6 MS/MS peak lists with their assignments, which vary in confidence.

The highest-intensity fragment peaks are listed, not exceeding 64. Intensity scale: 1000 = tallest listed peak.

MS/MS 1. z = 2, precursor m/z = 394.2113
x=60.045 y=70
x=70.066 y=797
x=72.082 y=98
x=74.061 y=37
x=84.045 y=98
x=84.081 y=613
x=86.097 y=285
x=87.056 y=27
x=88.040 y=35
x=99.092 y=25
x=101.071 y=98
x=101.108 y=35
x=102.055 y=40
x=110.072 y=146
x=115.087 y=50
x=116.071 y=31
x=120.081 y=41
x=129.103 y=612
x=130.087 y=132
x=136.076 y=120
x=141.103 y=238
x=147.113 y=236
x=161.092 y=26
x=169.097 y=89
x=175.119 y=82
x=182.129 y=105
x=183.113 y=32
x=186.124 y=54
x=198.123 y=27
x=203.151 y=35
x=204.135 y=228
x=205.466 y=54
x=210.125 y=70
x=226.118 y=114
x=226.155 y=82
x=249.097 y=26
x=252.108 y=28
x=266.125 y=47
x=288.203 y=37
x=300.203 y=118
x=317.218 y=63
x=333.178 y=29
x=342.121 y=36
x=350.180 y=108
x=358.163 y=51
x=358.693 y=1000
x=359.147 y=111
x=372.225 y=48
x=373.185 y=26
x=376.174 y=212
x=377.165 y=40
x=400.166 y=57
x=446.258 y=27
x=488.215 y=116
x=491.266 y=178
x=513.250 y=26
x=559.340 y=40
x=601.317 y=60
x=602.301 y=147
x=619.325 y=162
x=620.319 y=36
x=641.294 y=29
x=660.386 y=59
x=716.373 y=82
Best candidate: APAC[Carbamidomethyl]LQK, tentative, 60% or something unlisted, tentative, 40%
Assignments: imm(P) at 70.066; imm(Q-17) at 84.045; imm(K-17) at 84.081; imm(L/I) at 86.097; imm(Q) at 101.071; imm(K) at 101.108; y1-18 at 129.103; y1-17 at 130.087; a2 at 141.103; y1 at 147.113; b2 at 169.097; y6-17^2 at 350.180; y6^2 at 358.693; b4 at 400.166; b5 at 513.250; y5-17 at 602.301; y5 at 619.325; y6 at 716.373

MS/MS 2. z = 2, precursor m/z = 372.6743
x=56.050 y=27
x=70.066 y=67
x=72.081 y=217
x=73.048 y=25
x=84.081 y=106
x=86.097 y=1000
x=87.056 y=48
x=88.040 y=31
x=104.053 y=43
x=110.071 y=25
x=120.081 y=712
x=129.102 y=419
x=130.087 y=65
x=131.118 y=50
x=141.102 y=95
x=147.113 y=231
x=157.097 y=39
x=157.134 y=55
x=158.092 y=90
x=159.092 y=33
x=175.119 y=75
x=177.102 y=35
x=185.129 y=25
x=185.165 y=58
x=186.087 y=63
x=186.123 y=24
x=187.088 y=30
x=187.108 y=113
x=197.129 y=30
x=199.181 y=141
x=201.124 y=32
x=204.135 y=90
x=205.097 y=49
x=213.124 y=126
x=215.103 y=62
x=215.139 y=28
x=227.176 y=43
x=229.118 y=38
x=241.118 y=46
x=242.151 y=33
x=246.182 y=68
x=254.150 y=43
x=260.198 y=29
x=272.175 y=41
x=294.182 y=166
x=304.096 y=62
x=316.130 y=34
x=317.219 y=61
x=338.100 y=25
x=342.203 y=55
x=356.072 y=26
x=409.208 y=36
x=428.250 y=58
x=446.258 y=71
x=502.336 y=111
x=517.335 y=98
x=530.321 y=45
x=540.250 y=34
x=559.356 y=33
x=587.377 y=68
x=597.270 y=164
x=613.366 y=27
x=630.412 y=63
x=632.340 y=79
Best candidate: not identified

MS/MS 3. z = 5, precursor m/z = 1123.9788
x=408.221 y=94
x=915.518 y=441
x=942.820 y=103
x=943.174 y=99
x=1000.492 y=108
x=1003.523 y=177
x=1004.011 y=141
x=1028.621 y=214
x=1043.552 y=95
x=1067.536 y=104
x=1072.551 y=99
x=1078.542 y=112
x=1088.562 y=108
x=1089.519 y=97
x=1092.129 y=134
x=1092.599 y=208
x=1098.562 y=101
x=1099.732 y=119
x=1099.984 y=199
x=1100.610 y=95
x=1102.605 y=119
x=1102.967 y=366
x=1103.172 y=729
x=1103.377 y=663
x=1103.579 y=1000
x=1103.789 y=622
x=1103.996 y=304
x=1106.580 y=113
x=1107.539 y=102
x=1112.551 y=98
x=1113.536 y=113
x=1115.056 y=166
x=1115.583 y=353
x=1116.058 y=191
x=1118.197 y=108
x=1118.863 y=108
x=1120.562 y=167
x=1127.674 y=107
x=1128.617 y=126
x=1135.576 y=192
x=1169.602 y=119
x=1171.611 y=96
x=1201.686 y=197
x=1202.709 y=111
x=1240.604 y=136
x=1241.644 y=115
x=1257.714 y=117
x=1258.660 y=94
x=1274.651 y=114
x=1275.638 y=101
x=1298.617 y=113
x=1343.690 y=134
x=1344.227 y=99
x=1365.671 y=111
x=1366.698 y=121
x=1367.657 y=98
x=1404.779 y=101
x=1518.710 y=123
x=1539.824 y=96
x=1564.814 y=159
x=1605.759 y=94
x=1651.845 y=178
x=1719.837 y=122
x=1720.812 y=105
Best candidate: unknown

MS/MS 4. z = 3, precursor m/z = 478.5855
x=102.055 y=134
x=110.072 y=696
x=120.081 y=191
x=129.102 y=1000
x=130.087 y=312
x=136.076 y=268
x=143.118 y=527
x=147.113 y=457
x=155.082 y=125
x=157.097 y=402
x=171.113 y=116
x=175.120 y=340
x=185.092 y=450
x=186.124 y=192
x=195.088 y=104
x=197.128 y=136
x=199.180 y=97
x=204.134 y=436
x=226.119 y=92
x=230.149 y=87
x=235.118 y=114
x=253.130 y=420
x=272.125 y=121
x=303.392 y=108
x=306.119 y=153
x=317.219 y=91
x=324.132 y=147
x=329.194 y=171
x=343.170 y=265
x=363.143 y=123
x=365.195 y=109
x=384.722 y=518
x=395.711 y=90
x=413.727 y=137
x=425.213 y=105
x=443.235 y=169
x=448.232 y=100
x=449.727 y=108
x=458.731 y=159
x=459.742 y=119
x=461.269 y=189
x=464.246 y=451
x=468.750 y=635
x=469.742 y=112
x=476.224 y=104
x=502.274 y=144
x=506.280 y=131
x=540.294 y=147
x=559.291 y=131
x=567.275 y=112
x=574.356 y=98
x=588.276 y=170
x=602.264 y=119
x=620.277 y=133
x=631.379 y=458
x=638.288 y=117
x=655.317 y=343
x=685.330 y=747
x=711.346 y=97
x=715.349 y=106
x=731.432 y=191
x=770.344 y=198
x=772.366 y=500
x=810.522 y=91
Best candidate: unassigned

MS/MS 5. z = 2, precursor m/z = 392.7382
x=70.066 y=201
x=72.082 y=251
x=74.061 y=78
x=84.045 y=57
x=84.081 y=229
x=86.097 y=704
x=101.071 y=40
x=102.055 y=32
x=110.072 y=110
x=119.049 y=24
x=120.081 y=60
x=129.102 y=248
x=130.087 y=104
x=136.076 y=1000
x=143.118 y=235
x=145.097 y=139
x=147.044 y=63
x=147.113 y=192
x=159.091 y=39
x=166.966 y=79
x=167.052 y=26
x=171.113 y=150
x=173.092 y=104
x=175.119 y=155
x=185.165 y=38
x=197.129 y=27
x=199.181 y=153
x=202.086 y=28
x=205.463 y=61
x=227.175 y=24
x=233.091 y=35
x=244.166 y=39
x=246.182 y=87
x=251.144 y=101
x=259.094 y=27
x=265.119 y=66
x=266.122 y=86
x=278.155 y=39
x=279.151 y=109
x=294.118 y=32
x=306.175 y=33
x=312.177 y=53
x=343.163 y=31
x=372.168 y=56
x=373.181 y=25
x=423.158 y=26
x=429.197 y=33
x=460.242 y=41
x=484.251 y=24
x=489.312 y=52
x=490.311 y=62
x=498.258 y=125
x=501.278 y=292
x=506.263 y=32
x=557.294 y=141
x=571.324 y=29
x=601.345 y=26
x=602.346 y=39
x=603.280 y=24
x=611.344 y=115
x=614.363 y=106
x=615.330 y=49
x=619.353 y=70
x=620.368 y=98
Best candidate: no reliable match

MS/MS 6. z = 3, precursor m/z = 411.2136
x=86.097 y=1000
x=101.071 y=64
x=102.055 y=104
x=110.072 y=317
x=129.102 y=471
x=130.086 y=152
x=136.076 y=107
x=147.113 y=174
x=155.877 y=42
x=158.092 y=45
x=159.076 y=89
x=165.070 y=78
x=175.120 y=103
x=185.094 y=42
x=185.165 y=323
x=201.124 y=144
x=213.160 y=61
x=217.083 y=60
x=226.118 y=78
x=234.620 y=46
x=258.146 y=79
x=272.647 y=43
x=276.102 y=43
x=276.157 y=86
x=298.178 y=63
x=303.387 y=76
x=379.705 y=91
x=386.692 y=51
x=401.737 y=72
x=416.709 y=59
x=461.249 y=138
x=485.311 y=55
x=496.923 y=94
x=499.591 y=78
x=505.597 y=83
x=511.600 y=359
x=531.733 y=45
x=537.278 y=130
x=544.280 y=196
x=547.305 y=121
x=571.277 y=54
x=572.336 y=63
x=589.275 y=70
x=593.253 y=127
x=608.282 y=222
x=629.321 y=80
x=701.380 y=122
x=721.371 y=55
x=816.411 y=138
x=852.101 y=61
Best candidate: no peptide assigned

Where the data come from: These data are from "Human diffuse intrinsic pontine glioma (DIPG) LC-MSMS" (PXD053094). Taxonomy: Homo sapiens. The study examines how H3.3K27M oncohistones drive CREB5/ID1 expression to sustain stem-like states in diffuse intrinsic pontine glioma cells, and how CREB5 cooperates with BRG1. Flag-tag immunoprecipitation coupled with mass spectrometry was used to identify interaction partners of a Flag-tagged bait, compared with an empty-vector control. Experimental condition: material: anti-Flag immunoprecipitate from whole-cell lysate; extract: Flag affinity pull-down, SDS-PAGE gel bands. Proteins were digested with trypsin. How were the spectra acquired? On Q Exactive HF, using HCD.